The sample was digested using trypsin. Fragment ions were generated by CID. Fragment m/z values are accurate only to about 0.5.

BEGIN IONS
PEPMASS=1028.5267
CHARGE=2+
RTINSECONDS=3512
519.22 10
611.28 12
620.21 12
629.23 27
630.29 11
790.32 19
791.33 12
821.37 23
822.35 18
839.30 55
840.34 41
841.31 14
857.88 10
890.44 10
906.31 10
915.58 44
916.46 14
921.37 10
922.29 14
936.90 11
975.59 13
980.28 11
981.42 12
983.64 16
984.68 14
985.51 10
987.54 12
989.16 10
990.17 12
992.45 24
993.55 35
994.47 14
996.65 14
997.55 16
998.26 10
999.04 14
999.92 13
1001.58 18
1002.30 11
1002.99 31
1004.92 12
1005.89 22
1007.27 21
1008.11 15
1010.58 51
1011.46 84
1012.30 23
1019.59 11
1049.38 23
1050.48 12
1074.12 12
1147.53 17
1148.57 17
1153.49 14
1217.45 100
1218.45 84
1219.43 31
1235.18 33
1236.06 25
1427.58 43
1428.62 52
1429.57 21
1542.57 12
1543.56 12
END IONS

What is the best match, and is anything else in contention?
LLGTEDPLPAGSDGLTGVESK (confidence 0.99)

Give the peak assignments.
1217.45 is y13+, 1218.45 is y13+ 13C, 839.30 is b8+, 915.58 is y19++, 1427.58 is y15+, 629.23 is b6+, 992.45 is y10+, 821.37 is b8-H2O+, 1049.38 is y11+, 790.32 is y8+, 620.21 is y6+, 1050.48 is y11+ 13C, 1543.56 is y16+ 13C, 611.28 is b6-H2O+, 1542.57 is y16+, 1019.59 is parent-H2O++, 630.29 is b6+ 13C, 519.22 is y5+

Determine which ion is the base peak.
The peak at m/z 1217.45 is the ion y13+, which here means the last 13 residues (PAGSDGLTGVESK), charge 1+.

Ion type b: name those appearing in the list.
b6 and b8.

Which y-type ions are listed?
y5, y6, y8, y10, y11, y13, y15, y16 and y19.

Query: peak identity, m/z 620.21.
Peak m/z 620.21 -> y6+: the last 6 residues (TGVESK), charge 1+.